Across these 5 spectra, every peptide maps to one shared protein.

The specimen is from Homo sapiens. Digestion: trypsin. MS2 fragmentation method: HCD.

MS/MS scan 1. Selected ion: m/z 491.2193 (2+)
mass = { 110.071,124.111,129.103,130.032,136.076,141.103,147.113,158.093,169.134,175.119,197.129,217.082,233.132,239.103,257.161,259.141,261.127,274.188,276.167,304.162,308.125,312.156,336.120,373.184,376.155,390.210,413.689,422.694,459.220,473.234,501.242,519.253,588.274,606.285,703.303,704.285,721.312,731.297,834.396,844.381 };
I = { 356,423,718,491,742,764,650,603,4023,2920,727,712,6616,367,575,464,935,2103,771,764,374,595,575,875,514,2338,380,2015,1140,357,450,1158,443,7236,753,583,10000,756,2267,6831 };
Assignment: M(+15.99)LDSENTR
Confidence: almost certain
Peak labels:
ion	m/z
y1	175.119
y2	276.167
y3	390.210
y4	519.253
y5	606.285
y6	721.312
y7	834.396
b2	261.127
b3	376.155
y1-NH3	158.093
y2-NH3	259.141
y3-NH3	373.184
y4-H2O	501.242
y5-H2O	588.274
y6-H2O	703.303
y6-NH3	704.285
b2-CH4SO	197.129
b3-CH4SO	312.156
a2	233.132
parent-CH4SO^2+	459.220
int SE	217.082

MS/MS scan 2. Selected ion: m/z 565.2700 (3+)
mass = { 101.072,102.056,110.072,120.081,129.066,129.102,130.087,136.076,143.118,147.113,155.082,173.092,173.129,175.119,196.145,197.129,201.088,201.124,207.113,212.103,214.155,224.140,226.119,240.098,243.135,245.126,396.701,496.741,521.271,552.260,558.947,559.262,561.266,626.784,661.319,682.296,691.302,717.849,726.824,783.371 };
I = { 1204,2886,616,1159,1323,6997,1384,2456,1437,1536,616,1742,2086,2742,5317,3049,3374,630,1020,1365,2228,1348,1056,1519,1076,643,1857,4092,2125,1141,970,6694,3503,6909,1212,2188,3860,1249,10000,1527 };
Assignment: QLAEMEAERDSATSR
Confidence: highly likely
Peak labels:
ion	m/z
y1	175.119
y5	521.271
y7^2+	396.701
y9^2+	496.741
y10^2+	561.266
y11^2+	626.784
y12^2+	691.302
y13^2+	726.824
y14^2+	783.371
y2-NH3	245.126
y10-H2O^2+	552.260
y12-H2O^2+	682.296
b2-H2O	224.140
a1	101.072
a2	214.155
parent-H2O^3+	559.262
int AT-H2O	155.082
int AT	173.092
int AE	201.088
imm. E	102.056

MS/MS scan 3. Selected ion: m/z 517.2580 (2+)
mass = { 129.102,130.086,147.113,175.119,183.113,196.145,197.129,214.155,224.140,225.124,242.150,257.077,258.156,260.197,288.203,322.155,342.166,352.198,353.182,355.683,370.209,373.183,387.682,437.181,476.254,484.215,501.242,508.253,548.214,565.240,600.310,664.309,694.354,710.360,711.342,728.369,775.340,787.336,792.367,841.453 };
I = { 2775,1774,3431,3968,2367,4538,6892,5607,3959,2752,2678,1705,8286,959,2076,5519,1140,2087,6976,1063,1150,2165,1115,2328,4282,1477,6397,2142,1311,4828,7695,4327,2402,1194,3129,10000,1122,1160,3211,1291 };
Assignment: QLQVQDM(+15.99)R
Confidence: almost certain
Peak labels:
ion	m/z
y1	175.119
y2	322.155
y3	437.181
y4	565.240
y5	664.309
y6	792.367
b2	242.150
b3	370.209
y2-CH4SO	258.156
y3-CH4SO	373.183
y4-CH4SO	501.242
y4-NH3	548.214
y5-CH4SO	600.310
y6-CH4SO	728.369
y6-NH3	775.340
y6-H2O^2+	387.682
y7-CH4SO	841.453
b2-H2O	224.140
b2-NH3	225.124
b3-H2O	352.198
b3-NH3	353.182
b6-H2O	694.354
a2	214.155
parent-H2O^2+	508.253

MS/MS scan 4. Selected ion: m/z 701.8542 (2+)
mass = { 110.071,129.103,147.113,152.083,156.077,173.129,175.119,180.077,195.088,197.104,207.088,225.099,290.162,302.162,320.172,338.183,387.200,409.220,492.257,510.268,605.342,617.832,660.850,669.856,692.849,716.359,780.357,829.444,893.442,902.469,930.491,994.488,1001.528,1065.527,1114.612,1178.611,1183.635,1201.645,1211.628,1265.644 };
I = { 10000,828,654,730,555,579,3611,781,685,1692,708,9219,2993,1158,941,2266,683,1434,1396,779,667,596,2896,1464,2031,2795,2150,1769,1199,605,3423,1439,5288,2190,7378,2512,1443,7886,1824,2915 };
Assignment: HSLATISLEM(+15.99)ER
Confidence: almost certain
Peak labels:
ion	m/z
y1	175.119
y6	780.357
y7	893.442
y8	994.488
y9	1065.527
y10	1178.611
y11	1265.644
b2	225.099
b3	338.183
b4	409.220
b5	510.268
y3-CH4SO	387.200
y6-CH4SO	716.359
y7-CH4SO	829.444
y8-CH4SO	930.491
y9-CH4SO	1001.528
y10-CH4SO	1114.612
y11-CH4SO	1201.645
b2-H2O	207.088
b3-H2O	320.172
b5-H2O	492.257
b6-H2O	605.342
a2	197.104
parent-CH4SO^2+	669.856
parent-H2O^2+	692.849
imm. H	110.071

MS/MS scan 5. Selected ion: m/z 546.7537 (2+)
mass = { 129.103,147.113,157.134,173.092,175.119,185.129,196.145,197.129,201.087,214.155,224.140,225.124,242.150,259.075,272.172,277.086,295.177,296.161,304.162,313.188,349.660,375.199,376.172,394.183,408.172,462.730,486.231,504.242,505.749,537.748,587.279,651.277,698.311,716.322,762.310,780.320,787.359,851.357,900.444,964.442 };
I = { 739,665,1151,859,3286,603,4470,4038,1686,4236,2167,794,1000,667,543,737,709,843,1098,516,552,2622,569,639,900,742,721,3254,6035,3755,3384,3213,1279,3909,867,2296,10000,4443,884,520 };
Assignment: QLAEM(+15.99)EAER
Confidence: almost certain
Peak labels:
ion	m/z
y1	175.119
y2	304.162
y3	375.199
y4	504.242
y5	651.277
y6	780.320
y7	851.357
y8	964.442
b2	242.150
b3	313.188
y4-H2O	486.231
y5-CH4SO	587.279
y6-CH4SO	716.322
y6-H2O	762.310
y7-CH4SO	787.359
y8-CH4SO	900.444
b2-H2O	224.140
b2-NH3	225.124
b3-H2O	295.177
b3-NH3	296.161
a2	214.155
parent-H2O^2+	537.748
int LA-CO	157.134
int AE-CO	173.092
int LA	185.129
int AE	201.087
int EM(+15.99)-H2O	259.075
int EM(+15.99)	277.086

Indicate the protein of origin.
Rootletin (CROCC, Q5TZA2).